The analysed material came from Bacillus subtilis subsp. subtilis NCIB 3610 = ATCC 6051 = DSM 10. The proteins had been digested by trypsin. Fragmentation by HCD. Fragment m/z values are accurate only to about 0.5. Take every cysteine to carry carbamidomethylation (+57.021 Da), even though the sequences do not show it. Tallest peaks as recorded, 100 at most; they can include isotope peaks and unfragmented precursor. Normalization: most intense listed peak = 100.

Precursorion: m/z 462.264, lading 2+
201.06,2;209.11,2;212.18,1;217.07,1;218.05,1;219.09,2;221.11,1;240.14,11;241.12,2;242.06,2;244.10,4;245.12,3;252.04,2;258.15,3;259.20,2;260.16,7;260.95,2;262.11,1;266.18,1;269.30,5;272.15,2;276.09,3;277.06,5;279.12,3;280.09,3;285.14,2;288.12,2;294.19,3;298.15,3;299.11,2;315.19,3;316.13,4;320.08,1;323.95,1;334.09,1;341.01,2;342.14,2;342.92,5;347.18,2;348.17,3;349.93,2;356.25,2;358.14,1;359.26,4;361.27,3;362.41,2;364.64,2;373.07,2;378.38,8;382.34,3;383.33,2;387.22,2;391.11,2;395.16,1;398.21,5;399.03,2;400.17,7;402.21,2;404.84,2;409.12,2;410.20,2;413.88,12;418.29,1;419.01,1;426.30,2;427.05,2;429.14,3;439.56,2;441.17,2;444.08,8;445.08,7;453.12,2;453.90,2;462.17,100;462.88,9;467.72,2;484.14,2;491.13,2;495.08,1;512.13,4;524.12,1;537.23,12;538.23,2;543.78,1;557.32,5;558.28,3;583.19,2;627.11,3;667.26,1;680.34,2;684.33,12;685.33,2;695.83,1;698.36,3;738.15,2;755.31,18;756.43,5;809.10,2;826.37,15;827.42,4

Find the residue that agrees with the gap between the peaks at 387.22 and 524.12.
The match is histidine (H): gap 136.90, residue mass 137.06.

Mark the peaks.
m/z 212.18: a3+
m/z 240.14: b3+
m/z 244.10: y2+
m/z 378.38: y6++
m/z 387.22: b4+
m/z 400.17: y3+
m/z 413.88: y7++
m/z 453.12: p-H2O++
m/z 524.12: b5+
m/z 537.23: y4+
m/z 538.23: y4+ M+1
m/z 667.26: y5-NH3+
m/z 680.34: b6+
m/z 684.33: y5+
m/z 685.33: y5+ M+1
m/z 755.31: y6+
m/z 756.43: y6+ M+1
m/z 826.37: y7+
m/z 827.42: y7+ M+1

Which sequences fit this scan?
#1 PAAFHRPK	0.99